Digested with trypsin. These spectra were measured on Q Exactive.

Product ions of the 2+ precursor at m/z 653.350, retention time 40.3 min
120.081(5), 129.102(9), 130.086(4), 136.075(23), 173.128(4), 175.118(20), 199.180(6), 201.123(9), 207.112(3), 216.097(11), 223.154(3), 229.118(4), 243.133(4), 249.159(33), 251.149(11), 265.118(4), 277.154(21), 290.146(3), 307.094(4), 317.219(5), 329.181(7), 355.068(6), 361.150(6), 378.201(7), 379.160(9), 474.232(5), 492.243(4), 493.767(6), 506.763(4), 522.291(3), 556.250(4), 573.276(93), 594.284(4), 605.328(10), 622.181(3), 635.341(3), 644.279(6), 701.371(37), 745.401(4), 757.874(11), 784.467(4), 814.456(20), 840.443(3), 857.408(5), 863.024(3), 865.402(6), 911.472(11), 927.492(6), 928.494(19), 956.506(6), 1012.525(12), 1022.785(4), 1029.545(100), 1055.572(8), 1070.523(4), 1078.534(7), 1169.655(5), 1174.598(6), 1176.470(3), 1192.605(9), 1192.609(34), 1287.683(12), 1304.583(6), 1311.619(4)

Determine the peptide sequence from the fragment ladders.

The precursor ion (m/z 653.350, charge 2+) has a neutral mass of 1304.685 Da.

y ions: C-terminus first, starting mass water plus a proton (19.018):
y1 175.118: +156.100 = R
y2 290.146: +115.028 = D
y4 573.276: +283.130 = possibly P + W (order not shown)
y5 701.371: +128.095 = K
y6 814.456: +113.085 = L/I
y7 928.494: +114.038 = N
y8 1029.545: +101.051 = T
y9 1192.609: +163.064 = Y
Remaining mass between the last y ion and MH+: 113.08 = L/I

Here is the b series, read from the N-terminus and starting from a proton (1.007):
b2 277.154: +276.147 = possibly L/I + Y (order not shown)
b3 378.201: +101.047 = T
b4 492.243: +114.042 = N
b5 605.328: +113.085 = L/I

So far the sequence reads LYTNLK[gap 283.130]DR, with masses in place of the unread parts. L stands for leucine or isoleucine, which have the same mass.

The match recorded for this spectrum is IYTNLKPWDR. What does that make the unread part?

PW weighs 283.132, for the gap of 283.130.
Calculated mass 1304.688 Da; observed 1304.685 Da.

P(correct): 0.99
Peak annotations:
- immonium Y, 136.075
- y(1), 175.118
- int(TN), 216.097
- a(2), 249.159
- int(YT), 265.118
- b(2), 277.154
- y(2), 290.146
- int(TNL), 329.181
- int(YTN-H2O), 361.150
- b(3), 378.201
- int(YTN), 379.160
- b(4)-H2O, 474.232
- b(4), 492.243
- y(8)-NH3^2+, 506.763
- y(4)-NH3, 556.250
- y(4), 573.276
- b(5), 605.328
- y(5), 701.371
- y(6), 814.456
- y(7)-NH3, 911.472
- y(7), 928.494
- y(8)-NH3, 1012.525
- y(8), 1029.545
- y(9)-H2O, 1174.598
- y(9), 1192.609